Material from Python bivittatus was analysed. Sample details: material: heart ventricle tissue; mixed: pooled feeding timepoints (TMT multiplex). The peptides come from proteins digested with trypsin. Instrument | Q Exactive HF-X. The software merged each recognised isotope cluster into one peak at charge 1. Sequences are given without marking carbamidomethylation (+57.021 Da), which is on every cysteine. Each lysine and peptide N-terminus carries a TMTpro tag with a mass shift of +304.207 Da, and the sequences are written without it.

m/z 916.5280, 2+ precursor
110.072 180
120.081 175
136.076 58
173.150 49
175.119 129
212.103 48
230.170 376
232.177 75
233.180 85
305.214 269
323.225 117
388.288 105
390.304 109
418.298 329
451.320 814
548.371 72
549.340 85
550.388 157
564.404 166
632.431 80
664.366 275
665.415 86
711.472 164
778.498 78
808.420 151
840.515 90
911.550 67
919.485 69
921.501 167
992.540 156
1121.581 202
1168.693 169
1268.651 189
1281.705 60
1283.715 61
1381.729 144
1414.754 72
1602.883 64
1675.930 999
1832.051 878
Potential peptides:
1) LMN[Deamidated]GSLAEFIK	0.99
Molecular formula: C71[13C]14H140N14[15N]4O23S; Error: +0.2 ppm; Intensity explained: 62%; Cleavages seen: 9 of 10; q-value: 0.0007; Source protein: Adenylyl cyclase-associated protein (CAP2, A0A9F5MYB6); Residues: 78-88; Species: Python bivittatus; Order not shown by the fragments: G4-S5
Peak annotations:
451.320  y1
564.404  y2
711.472  y3
840.515  y4
911.550  y5
1168.693  y8
1283.715  y9
1414.754  y10
418.298  b1
549.340  b2
664.366  b3
808.420  b5
921.501  b6
992.540  b7
1121.581  b8
1268.651  b9
1381.729  b10
390.304  a1
1832.051  prec
120.081  immonium F
305.214  tag ion